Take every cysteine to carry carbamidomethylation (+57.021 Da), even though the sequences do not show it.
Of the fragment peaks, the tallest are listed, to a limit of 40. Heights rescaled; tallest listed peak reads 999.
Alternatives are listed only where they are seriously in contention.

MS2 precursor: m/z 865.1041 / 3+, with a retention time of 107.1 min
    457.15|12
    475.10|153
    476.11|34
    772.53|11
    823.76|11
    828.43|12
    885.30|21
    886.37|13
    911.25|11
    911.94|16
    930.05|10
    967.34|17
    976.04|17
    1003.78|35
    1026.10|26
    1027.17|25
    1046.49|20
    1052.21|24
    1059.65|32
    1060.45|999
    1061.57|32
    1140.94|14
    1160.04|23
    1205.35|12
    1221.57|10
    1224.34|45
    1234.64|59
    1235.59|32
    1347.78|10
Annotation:
1060.45	b18++
475.10	y4
1003.78	b17++
476.11	y4 M+1
1026.10	y17++
885.30	b8
886.37	b8 M+1
Best candidate: ANEDITQIPKVYGLCRFIPTEE
Estimated probability: 90%
PTMs: only the fixed ones
Calculated mass: 2592.2894 Da
Precursor error: +0.4 ppm
Share of listed intensity explained: 74%
Backbone bonds with an ion: 4 of 21
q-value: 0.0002
Taxon: Schizosaccharomyces pombe
Precursor neutral mass: 2592.290 Da
Order taken from the database: A1-I5, T6-I8, P9-F17, P19-E22

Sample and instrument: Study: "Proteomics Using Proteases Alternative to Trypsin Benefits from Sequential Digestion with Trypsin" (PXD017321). Material from Schizosaccharomyces pombe OY26 was analysed. Cells lysed in RIPA with protease inhibitors, short in-gel run on 4-12% Bis-Tris gel, reduction/alkylation, in-gel digestion (AspN or GluC, 16 h), C18 StageTip desalting; nanoLC C18 110 min gradient, Orbitrap Elite, top-20 CID in ion trap. Sample details: strain: oy26; material: whole cell lysate; extract: in-gel digest with GluC. enzyme=Glu-C. Data were collected with CID fragmentation on LTQ Orbitrap Elite. Expect fragment mass errors of up to 0.5 m/z.